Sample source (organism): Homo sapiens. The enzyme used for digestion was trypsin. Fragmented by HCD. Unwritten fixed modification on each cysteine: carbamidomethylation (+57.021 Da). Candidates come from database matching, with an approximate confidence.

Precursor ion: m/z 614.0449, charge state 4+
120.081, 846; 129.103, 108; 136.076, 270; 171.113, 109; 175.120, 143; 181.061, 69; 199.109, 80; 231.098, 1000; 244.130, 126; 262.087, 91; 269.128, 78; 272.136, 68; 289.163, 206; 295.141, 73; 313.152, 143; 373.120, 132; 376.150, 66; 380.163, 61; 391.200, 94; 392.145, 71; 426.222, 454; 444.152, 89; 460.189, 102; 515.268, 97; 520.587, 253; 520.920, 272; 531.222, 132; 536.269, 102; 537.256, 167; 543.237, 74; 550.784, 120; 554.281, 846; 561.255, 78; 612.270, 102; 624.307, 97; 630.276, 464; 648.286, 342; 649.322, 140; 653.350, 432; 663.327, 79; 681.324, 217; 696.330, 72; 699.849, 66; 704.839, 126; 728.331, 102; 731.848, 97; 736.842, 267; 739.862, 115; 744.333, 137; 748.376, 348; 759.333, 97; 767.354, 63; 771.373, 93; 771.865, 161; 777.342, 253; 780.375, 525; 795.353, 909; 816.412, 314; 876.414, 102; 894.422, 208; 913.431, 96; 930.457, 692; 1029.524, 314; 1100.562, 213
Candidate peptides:
1) KDSETSFVPTNM(ox)AVNYVQHNR (99%)
Modifications: oxidation on M12; Calculated mass: 2452.1441 Da; Precursor error: +2.6 ppm; Backbone bonds with an ion: 17 of 20; Neutral mass: 2452.150 Da; Residues whose order the peaks leave open: K1-D2, S3-T5
Interpreted peaks:
m/z 120.08: immonium F
m/z 136.08: immonium Y
m/z 171.11: int. AV
m/z 175.12: y1
m/z 199.11: int. PT
m/z 231.10: int. ET
m/z 244.13: b2
m/z 262.09: int. NM(ox)
m/z 269.13: y4-NH3++
m/z 272.14: y2-NH3
m/z 289.16: y2
m/z 313.15: b3-H2O
m/z 391.20: int. YVQ
m/z 426.22: y3
m/z 460.19: int. PTNM(ox)
m/z 515.27: y8++
m/z 520.59: y13+++
m/z 520.92: y13+++ M+1
m/z 531.22: int. PTNM(ox)A
m/z 536.27: y4-H2O
m/z 537.26: y4-NH3
m/z 543.24: b5-H2O
m/z 550.78: y9++
m/z 554.28: y4
m/z 561.26: b5
m/z 624.31: y10++
m/z 630.28: b6-H2O
m/z 648.29: b6
m/z 649.32: y11-CH4SO++
m/z 653.35: y5
m/z 681.32: y11++
m/z 699.85: y12-CH4SO++
m/z 731.85: y12++
m/z 748.38: y13-CH4SO++
m/z 767.35: a7
m/z 771.37: y13-H2O++
m/z 771.87: y13-NH3++
m/z 777.34: b7-H2O
m/z 780.38: y13++
m/z 795.35: b7
m/z 816.41: y6
m/z 876.41: b8-H2O
m/z 894.42: b8
m/z 913.43: y7-NH3
m/z 930.46: y7
m/z 1029.52: y8
m/z 1100.56: y9